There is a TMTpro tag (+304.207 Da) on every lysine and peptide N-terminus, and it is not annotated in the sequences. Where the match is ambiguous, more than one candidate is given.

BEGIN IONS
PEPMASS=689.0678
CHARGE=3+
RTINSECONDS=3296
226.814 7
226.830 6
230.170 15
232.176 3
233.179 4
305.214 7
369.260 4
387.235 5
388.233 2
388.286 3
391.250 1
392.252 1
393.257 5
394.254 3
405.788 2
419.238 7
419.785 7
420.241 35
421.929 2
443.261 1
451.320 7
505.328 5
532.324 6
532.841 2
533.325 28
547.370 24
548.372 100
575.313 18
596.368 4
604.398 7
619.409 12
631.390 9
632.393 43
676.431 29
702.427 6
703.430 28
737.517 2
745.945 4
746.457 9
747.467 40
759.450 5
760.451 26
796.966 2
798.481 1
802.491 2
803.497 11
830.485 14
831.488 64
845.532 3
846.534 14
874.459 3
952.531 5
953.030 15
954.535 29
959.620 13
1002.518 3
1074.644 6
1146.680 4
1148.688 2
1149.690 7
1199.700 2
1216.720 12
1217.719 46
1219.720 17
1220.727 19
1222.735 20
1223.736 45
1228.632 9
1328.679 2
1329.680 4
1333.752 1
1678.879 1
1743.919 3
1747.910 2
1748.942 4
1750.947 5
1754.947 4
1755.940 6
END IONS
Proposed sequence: KTPQQALDTAVER
Estimated probability: 90%
Formula: C77[13C]14H155N21[15N]4O28
Intensity explained: 6%
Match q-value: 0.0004
Residues whose order the peaks leave open: P3-Q4, A6-D8, T9-R13
Fragment annotation: 575.313 y5, 874.459 y8, 1002.518 y9, 1328.679 y12, 737.517 b1, 369.260 b1²⁺, 419.785 b2²⁺, 596.368 b5²⁺, 745.945 b8²⁺, 305.214 intact tag
Likely interfering peptide: DLVAGAPK (2+), giving 451.320 y1, 533.325 b2, 548.372 y2, 619.409 y3, 632.393 b3, 676.431 y4, 703.430 b4, 747.467 y5, 760.451 b5, 831.488 b6, 846.534 y6, 959.620 y7

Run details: Proteolytic enzyme: trypsin. Spectra were acquired on Orbitrap Fusion Lumos.